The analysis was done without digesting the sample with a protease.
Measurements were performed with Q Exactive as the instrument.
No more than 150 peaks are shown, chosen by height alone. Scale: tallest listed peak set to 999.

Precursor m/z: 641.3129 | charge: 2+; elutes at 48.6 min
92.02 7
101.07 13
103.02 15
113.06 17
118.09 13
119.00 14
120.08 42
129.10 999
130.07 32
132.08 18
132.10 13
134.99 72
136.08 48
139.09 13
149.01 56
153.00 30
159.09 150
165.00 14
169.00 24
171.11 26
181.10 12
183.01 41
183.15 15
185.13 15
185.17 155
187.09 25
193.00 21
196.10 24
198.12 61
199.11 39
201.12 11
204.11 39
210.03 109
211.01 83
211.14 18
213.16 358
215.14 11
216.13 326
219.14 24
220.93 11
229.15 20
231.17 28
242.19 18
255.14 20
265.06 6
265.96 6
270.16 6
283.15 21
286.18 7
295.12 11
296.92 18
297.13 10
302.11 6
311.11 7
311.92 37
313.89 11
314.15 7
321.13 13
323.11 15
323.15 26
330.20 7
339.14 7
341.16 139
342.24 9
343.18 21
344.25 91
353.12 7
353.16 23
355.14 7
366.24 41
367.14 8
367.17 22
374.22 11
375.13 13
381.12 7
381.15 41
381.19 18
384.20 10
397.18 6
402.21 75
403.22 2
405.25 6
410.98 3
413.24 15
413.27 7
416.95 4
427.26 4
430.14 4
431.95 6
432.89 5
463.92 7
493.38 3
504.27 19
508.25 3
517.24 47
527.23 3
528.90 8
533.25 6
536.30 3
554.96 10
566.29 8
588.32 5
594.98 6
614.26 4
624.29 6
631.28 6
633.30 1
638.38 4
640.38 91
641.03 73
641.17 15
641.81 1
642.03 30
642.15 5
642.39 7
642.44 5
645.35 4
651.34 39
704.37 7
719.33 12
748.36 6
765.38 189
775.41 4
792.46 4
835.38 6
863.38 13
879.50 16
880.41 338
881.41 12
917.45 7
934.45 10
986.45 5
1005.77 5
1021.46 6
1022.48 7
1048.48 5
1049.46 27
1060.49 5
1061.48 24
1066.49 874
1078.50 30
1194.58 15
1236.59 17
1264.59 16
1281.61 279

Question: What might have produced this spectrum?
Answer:
* SKWDNFRGSW-[Amidated], probability 99%

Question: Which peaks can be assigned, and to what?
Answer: y8 (1066.49), y7 (880.41), b2 (216.13), parent (1281.61), y6 (765.38), immonium W (159.09), b3 (402.21), b2-H2O (198.12), b4 (517.24), immonium F (120.08), b2-NH3 (199.11), y1 (204.11), y5 (651.34), b9 (1078.50), y8-NH3 (1049.46), b9-NH3 (1061.48), y4 (504.27), y9 (1194.58), y7-NH3 (863.38), y7 13C (881.41), a3 (374.22), b3-H2O (384.20), b7 (934.45), b5 (631.28), internal WD (302.11), internal DNFR (533.25), y6-NH3 (748.36), y8-H2O (1048.48), b9-H2O (1060.49), b5-NH3 (614.26), b3 13C (403.22)

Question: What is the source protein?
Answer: Uncharacterized protein (GEV33_015121, A0A8J6GX07), residues 153 to 162; it is shared, with other genes numbering 2.